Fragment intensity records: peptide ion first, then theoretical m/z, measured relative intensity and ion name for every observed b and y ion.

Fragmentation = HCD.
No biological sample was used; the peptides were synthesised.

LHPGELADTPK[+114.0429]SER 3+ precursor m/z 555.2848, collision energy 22
251.150/37 b2, 359.698/2 b7 2+, 365.696/18 y5 2+, 391.194/3 y3, 416.220/10 y6 2+
417.211/3 b8 2+, 467.735/6 b9 2+, 473.733/2 y7 2+, 534.267/2 b5, 633.331/2 y4
637.330/2 b11 2+, 647.351/3 b6, 658.826/1 y11 2+, 707.352/100 y12 2+, 718.388/3 b7
730.384/16 y5, 775.882/1 y13 2+, 831.432/3 y6, 833.415/9 b8, 934.463/6 b9
946.459/4 y7, 1017.496/2 y8

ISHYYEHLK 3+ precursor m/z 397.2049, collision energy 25
147.113/8 y1, 199.132/2 y3 2+, 201.123/4 b2, 260.197/8 y2, 338.182/3 b3
397.256/8 y3, 426.716/4 y6 2+, 465.709/6 b7 2+, 495.246/31 y7 2+, 501.246/1 b4
526.298/6 y4, 538.762/100 y8 2+, 689.362/13 y5, 793.352/1 b6, 852.425/27 y6
930.410/3 b7

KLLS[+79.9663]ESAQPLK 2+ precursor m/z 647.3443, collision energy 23
147.113/33 y1, 242.186/22 b2, 355.270/16 b3, 357.250/100 y3, 485.308/7 y4
643.377/29 y6, 651.311/8 b5, 772.420/27 y7, 937.439/92 b8, 939.418/25 y8
1052.502/18 y9, 1147.576/29 b10, 1165.586/21 y10

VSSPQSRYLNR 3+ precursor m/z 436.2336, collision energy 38
175.119/33 y1, 187.108/10 b2, 289.162/7 y2, 361.209/2 y5 2+, 402.246/6 y3
404.725/13 y6 2+, 468.754/12 y7 2+, 509.769/2 b9 2+, 517.281/51 y8 2+, 560.797/41 y9 2+
565.309/14 y4, 604.313/100 y10 2+, 936.501/1 y7

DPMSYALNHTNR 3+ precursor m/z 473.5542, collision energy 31
175.119/23 y1, 213.087/44 b2, 264.138/15 y4 2+, 289.162/10 y2, 321.159/20 y5 2+
344.127/10 b3, 377.701/25 y6 2+, 390.210/41 y3, 413.220/74 y7 2+, 431.159/5 b4
494.752/40 y8 2+, 527.268/48 y4, 538.268/100 y9 2+, 603.788/44 y10 2+, 641.311/74 y5
652.314/4 y11 2+, 665.260/4 b6, 754.395/47 y6, 825.433/49 y7, 988.496/10 y8
1075.528/12 y9

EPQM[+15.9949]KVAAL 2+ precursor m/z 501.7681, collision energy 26
132.102/88 y1, 203.139/100 y2, 227.103/2 b2, 274.176/16 y3, 373.245/4 y4
388.720/20 y7 2+, 400.702/2 b7 2+, 436.221/5 b8 2+, 437.247/31 y8 2+, 648.375/21 y6
729.360/2 b6, 776.433/11 y7, 800.397/5 b7, 871.434/4 b8

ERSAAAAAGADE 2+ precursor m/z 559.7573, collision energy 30
148.060/31 y1, 263.087/100 y2, 329.169/13 b7 2+, 334.124/9 y3, 364.688/16 b8 2+
391.146/12 y4, 393.199/26 b9 2+, 444.220/4 b4, 462.183/12 y5, 515.257/11 b5
533.220/5 y6, 586.294/29 b6, 657.331/71 b7, 728.369/58 b8, 785.390/49 b9
856.427/66 b10, 971.454/30 b11

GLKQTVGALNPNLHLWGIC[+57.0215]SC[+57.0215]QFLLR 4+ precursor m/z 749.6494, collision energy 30
171.113/10 b2, 175.119/44 y1, 288.203/40 y2, 299.208/5 b3, 378.224/12 b8 2+
401.287/42 y3, 418.726/9 y6 2+, 427.266/17 b4, 434.766/8 b9 2+, 462.242/23 y7 2+
528.314/17 b5, 542.257/30 y8 2+, 548.355/75 y4, 598.799/3 y9 2+, 627.382/26 b6
638.363/3 b18 3+, 676.414/72 y5, 684.404/21 b7, 722.407/12 b14 2+, 755.441/77 b8
778.949/4 b15 2+, 790.405/5 y20 3+, 836.445/60 y6, 845.421/14 y13 2+, 868.525/29 b9
871.989/12 b16 2+, 900.499/41 b17 2+, 901.963/16 y14 2+, 923.477/100 y7, 957.041/41 b18 2+
982.568/22 b10, 1007.511/76 y16 2+, 1037.057/8 b19 2+, 1064.533/27 y17 2+, 1083.507/69 y8
1185.104/5 y20 2+, 1253.613/31 y10, 1439.692/24 y11, 1552.776/5 y12, 1689.835/3 y13

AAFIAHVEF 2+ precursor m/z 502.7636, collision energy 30
143.081/75 b2, 166.086/100 y1, 290.150/71 b3, 295.129/2 y2, 394.197/5 y3
403.234/24 b4, 431.727/21 y7 2+, 531.256/41 y4, 602.293/97 y5, 611.330/14 b6
710.398/14 b7, 715.377/69 y6, 839.441/24 b8, 862.446/81 y7, 933.483/11 y8

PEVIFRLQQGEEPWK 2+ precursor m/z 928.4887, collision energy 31
147.113/12 y1, 227.103/32 b2, 326.171/31 b3, 333.192/26 y2, 430.245/100 y3
439.255/7 b4, 559.287/17 y4, 584.827/2 b10 2+, 586.324/2 b5, 649.349/7 b11 2+
713.870/12 b12 2+, 742.425/11 b6, 745.352/12 y6, 762.396/11 b13 2+, 815.441/17 y13 2+
855.509/7 b7, 873.410/2 y7, 983.567/17 b8, 1111.626/16 b9, 1114.553/5 y9
1168.647/5 b10, 1297.690/30 b11, 1417.722/5 y11, 1426.733/63 b12, 1530.806/2 y12
1709.865/3 b14

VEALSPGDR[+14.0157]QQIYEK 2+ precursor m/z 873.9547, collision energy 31
147.113/12 y1, 229.118/62 b2, 276.155/17 y2, 300.155/71 b3, 439.219/50 y3
500.271/10 b5, 624.323/49 y10 2+, 667.839/40 y11 2+, 724.381/16 y12 2+, 759.899/38 y13 2+
800.902/10 b14 2+, 824.420/11 y14 2+, 978.537/11 y7, 1195.607/13 b11, 1247.638/100 y10
1308.691/31 b12, 1334.670/57 y11

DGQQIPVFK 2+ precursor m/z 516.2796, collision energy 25
147.113/11 y1, 173.056/10 b2, 294.181/17 y2, 301.114/16 b3, 393.250/3 y3
429.173/22 b4, 430.255/7 y7 2+, 458.766/2 y8 2+, 490.302/100 y4, 542.257/15 b5
603.386/30 y5, 731.445/39 y6, 738.378/2 b7, 859.504/2 y7, 885.446/3 b8

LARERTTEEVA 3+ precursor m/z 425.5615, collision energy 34
189.123/2 y2, 414.738/2 b7 2+, 479.259/21 b8 2+, 543.781/100 b9 2+, 593.315/8 b10 2+

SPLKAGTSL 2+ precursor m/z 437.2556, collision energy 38
132.102/100 y1, 185.092/61 b2, 219.134/69 y2, 298.176/20 b3, 320.182/3 y3
328.192/3 b7 2+, 377.203/1 y4, 393.740/16 y8 2+, 426.271/10 b4, 448.240/9 y5
497.308/12 b5, 554.330/8 b6, 576.335/64 y6, 655.377/14 b7, 689.419/48 y7
742.409/4 b8, 786.472/4 y8